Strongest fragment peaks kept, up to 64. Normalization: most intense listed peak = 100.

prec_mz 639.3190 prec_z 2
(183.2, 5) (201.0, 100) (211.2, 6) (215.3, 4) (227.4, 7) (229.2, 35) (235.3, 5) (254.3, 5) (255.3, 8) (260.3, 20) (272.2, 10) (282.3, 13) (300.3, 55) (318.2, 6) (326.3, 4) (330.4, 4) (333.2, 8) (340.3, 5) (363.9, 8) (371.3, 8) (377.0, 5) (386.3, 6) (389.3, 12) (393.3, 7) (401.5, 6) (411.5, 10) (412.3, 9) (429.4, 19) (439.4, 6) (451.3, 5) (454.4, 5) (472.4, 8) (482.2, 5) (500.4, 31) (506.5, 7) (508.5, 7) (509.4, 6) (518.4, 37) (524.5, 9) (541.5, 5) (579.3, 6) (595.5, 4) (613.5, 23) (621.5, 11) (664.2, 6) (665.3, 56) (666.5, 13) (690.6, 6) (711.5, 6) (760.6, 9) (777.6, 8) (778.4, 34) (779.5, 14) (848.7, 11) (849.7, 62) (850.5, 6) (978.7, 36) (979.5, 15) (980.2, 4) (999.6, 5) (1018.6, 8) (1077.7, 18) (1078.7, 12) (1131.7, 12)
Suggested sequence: AEVEAIM[+15.9949]EQ[+0.9840]LK (confidence 0.99)
Mods: oxidation on M7 and deamidation on Q9
Elemental formula: C54H92N12O21S
Matched intensity: 72%
Precursor neutral mass: 1276.623 Da
Order not shown by the fragments: A1-E2
Ion assignments: 260.3 (y2), 389.3 (y3), 518.4 (y4), 665.3 (y5), 778.4 (y6), 849.7 (y7), 978.7 (y8), 1077.7 (y9), 201.0 (b2), 300.3 (b3), 429.4 (b4), 500.4 (b5), 613.5 (b6), 760.6 (b7), 1018.6 (b9), 1131.7 (b10), 371.3 (y3-H2O), 183.2 (b2-H2O), 282.3 (b3-H2O), 411.5 (b4-H2O), 595.5 (b6-H2O), 272.2 (a3), 472.4 (a5), 666.5 (y5 isotope), 779.5 (y6 isotope), 850.5 (y7 isotope), 979.5 (y8 isotope), 1078.7 (y9 isotope)

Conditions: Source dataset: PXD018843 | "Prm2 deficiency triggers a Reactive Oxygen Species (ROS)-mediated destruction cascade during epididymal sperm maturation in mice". Sample origin: Mus musculus. The proteins were cleaved with trypsin. MS/MS on LTQ Orbitrap Elite, fragmentation by CID. Fragments were measured at unit resolution, so match them within 0.5 m/z.